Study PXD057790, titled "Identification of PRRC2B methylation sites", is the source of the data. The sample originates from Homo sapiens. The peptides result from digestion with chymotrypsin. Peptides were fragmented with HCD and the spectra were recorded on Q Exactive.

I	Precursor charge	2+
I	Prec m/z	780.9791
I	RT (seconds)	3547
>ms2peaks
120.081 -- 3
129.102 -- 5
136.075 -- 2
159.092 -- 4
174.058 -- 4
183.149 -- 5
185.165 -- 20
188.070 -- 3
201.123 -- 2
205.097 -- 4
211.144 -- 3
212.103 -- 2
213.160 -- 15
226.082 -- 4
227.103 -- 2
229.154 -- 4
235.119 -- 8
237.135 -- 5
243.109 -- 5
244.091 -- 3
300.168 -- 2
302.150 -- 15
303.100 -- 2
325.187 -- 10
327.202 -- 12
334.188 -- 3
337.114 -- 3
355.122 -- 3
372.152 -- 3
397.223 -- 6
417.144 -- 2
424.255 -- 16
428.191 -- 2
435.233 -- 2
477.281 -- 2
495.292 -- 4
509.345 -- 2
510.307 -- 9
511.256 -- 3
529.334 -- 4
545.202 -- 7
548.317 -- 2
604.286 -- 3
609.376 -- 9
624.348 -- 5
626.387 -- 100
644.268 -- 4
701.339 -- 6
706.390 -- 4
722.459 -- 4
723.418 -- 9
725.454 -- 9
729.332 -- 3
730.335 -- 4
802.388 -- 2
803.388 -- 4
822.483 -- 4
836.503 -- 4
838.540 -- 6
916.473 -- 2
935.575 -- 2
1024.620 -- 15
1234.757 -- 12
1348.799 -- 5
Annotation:
ion	m/z
y5	529.334
y6 +P	626.387
y7 +V	725.454
y8 +L	838.540
y9 +W	1024.620
y11 +PI	1234.757
y12 +N	1348.799
b2 +LV	213.160
b3 +N	327.202
b4 +P	424.255
b6 +IW	723.418
b7 +L	836.503
b8 +V	935.575
b6-NH3	706.390
a2	185.165
int(PI-CO)	183.149
int(PI)	211.144
int(NP)	212.103
int(NPI)	325.187
int(PIW)	397.223
int(PPTKA)	495.292
int(PIWL)	510.307
int(PIWLV)	609.376
Imm-W	159.092
Best hit: LVNPIWLVPPTKAL
ID confidence: near certain, 99%
Modified residues: none | Molecular formula: C77H125N17O17 | Monoisotopic mass: 1559.9439 Da | Mass error: -0.2 ppm | Intensity explained: 65% | Cleavages seen: 8 of 13 | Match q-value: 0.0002 | Protein: Chloride channel CLIC-like protein 1 (CLCC1, Q96S66) | Organism: Homo sapiens | Precursor neutral mass: 1559.944 Da | Order not shown by the fragments: L1-V2, P10-L14